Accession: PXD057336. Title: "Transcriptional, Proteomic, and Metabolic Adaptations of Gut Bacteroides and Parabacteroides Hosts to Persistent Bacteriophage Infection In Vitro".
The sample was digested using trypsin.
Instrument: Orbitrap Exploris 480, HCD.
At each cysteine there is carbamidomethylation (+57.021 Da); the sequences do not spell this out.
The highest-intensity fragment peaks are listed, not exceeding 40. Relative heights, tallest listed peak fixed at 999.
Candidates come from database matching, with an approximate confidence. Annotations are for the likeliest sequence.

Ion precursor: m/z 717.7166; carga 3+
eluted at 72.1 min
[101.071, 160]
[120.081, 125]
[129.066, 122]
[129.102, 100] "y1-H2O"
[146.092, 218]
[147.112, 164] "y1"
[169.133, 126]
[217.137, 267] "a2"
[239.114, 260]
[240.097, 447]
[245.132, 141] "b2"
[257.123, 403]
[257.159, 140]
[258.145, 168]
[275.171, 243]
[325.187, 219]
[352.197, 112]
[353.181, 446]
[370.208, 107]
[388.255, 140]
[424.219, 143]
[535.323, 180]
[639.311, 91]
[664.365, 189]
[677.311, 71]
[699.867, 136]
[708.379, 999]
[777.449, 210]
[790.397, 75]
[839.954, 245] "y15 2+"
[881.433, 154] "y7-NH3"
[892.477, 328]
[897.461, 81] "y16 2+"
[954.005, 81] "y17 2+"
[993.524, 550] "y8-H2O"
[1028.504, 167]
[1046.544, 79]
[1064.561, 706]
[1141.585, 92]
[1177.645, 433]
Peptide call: IMIDPELAGVTIEHKEEVK, 0.30; IMIDPELAGVTLEHKEEVK, 0.30
Precursor neutral mass: 2150.128 Da
Likely co-fragmented peptide: QQIATDIEFIQK, 2+, precursor 717.39. Ions: b2 257.123, y2 275.171, b3 370.208, y3 388.255, y4 535.323, y5 664.365, y6 777.449, y7 892.477, y9 1064.561, y10 1177.645